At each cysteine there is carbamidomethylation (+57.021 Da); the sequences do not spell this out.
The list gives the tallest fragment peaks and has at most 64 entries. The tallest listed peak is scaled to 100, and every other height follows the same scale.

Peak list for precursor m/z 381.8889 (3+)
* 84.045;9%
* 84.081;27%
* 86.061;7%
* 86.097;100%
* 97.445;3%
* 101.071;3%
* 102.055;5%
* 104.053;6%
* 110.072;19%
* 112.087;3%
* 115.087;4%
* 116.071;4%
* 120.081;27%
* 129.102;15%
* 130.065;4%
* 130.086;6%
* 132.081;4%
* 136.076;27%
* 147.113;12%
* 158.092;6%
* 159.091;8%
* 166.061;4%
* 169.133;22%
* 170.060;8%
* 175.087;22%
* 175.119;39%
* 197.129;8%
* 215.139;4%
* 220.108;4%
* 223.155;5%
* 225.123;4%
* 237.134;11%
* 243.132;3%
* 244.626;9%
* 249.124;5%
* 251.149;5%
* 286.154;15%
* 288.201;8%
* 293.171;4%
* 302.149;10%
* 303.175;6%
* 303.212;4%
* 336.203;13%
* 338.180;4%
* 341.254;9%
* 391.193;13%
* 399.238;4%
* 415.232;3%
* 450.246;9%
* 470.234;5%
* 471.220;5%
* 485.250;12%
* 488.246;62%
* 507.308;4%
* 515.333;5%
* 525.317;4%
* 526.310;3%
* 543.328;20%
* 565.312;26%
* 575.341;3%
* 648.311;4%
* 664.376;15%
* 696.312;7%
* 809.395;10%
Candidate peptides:
- KLVW(ox)IPSER	90%
Mods: oxidation on W4
Mass error: +0.1 ppm
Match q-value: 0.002
Source protein: Myosin-10 (Myh10, Q61879)
Location: 34-42
Stretches of unproven order: K1-V3, S7-E8
Assignments: 84.05 = Imm-E-H2O; 84.08 = Imm-K-NH3; 86.10 = Imm-L/I; 102.06 = Imm-E; 112.09 = Imm-R-NH3; 158.09 = y1-NH3; 159.09 = Imm-W; 175.12 = y1; 244.63 = y4 2+; 286.15 = y2-H2O; 302.15 = internal-VW(ox); 341.25 = b3; 391.19 = y3; 415.23 = internal-LVW(ox); 470.23 = y4-H2O; 471.22 = y4-NH3; 488.25 = y4; 515.33 = a4; 525.32 = b4-H2O; 543.33 = b4

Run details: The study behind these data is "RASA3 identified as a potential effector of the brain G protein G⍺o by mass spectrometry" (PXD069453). The sample originates from Mus musculus. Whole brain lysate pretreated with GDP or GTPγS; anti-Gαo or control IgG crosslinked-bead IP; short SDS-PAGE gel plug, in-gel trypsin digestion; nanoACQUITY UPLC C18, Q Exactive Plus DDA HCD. Sample conditions: material: whole brain lysate immunoprecipitate; treatment: anti-Gαo IP, GTPγS; dose: 100 µM nucleotide; extract: gel plug in-gel tryptic digest. The protease used was trypsin. The fragmentation method was HCD, and the measurements were made on Q Exactive Plus.